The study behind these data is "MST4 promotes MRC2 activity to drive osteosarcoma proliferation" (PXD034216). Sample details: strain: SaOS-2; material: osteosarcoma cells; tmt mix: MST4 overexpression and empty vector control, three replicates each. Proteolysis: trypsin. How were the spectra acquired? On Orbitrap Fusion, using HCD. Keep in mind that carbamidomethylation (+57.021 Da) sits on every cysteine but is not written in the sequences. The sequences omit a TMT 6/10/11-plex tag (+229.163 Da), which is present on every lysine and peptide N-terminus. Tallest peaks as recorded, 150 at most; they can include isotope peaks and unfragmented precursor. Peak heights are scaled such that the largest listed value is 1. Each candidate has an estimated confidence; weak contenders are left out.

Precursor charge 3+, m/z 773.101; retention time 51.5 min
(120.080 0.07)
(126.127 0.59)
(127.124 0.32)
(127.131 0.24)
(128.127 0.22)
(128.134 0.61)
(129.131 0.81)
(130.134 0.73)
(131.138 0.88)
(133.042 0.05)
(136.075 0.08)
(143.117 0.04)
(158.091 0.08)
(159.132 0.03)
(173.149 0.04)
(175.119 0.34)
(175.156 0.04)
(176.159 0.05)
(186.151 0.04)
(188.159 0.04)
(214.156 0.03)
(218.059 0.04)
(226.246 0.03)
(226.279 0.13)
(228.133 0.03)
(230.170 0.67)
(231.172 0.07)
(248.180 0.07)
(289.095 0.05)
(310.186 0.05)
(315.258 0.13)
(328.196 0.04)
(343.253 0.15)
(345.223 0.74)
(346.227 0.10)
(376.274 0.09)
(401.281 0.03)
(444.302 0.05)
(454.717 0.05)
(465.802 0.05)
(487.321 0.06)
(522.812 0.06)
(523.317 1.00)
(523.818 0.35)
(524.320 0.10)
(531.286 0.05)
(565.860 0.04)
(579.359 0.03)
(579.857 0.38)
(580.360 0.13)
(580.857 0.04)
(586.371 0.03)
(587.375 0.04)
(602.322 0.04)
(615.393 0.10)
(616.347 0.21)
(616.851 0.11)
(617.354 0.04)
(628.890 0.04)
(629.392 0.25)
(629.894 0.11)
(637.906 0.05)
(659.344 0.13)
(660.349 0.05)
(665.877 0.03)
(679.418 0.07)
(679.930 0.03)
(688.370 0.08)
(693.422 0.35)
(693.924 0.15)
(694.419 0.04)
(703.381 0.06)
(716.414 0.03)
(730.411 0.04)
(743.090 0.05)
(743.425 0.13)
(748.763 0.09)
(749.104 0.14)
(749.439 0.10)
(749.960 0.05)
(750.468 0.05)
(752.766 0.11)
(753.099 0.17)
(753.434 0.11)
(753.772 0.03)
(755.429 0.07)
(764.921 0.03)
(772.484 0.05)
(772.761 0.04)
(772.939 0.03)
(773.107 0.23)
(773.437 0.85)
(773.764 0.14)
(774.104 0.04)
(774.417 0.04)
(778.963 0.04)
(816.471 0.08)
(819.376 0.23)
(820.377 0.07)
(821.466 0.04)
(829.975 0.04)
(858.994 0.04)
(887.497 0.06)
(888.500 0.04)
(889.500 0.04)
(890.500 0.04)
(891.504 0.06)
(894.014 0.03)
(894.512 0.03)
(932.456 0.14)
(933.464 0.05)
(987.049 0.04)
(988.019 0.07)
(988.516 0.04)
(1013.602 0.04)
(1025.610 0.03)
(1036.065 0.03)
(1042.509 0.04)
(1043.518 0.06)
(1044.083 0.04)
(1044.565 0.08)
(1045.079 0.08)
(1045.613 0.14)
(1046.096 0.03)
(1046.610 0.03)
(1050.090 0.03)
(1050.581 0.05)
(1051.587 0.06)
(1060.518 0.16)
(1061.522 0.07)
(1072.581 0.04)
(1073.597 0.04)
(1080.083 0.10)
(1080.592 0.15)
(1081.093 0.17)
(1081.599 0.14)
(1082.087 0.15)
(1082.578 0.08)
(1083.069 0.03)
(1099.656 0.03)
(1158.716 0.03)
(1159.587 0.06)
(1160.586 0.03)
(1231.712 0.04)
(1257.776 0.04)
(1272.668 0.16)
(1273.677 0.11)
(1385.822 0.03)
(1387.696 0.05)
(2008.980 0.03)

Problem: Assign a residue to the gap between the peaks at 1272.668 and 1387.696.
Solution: The difference is 115.028, which corresponds to aspartate (D), residue mass 115.027.

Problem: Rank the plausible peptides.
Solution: LTKEDLVQICGAADGIR, secure, 99%

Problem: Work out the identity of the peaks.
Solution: reporter = 126.13; reporter = 127.12; reporter = 127.13; reporter = 128.13; reporter = 128.13; reporter = 129.13; reporter = 130.13; reporter = 131.14; immonium C(cam) = 133.04; y1-NH3 = 158.09; y1 = 175.12; int CG = 218.06; int VQ = 228.13; cleaved tag = 230.17; cleaved tag+i = 231.17; int CGA = 289.10; a1 = 315.26; y3-NH3 = 328.20; b1 = 343.25; y3 = 345.22; y3+i = 346.23; b3(2+) = 401.28; b2 = 444.30; b4(2+) = 465.80; b5(2+) = 523.32; b5(2+)+i = 523.82; b5(2+)+2i = 524.32; y5 = 531.29; b6(2+) = 579.86; b6(2+)+i = 580.36; b6(2+)+2i = 580.86; y6 = 602.32; b7(2+) = 629.39; b7(2+)+i = 629.89; y7 = 659.34; y7+i = 660.35; b8(2+) = 693.42; b8(2+)+i = 693.92; int TKED = 703.38; b9(2+) = 749.96; b9(2+)+i = 750.47; y8 = 819.38; y8+i = 820.38; b10-NH3(2+) = 821.47; b10(2+) = 829.98; b12(2+) = 894.01; b12(2+)+i = 894.51; y9 = 932.46; y9+i = 933.46; b14(2+) = 987.05; y16(2+) = 988.02; y16(2+)+i = 988.52; y10-H2O = 1042.51; b5 = 1045.61; b5+i = 1046.61; y10 = 1060.52; y10+i = 1061.52; b6 = 1158.72; y11 = 1159.59; y11+i = 1160.59; b7 = 1257.78; y12 = 1272.67; y12+i = 1273.68; b8 = 1385.82; y13 = 1387.70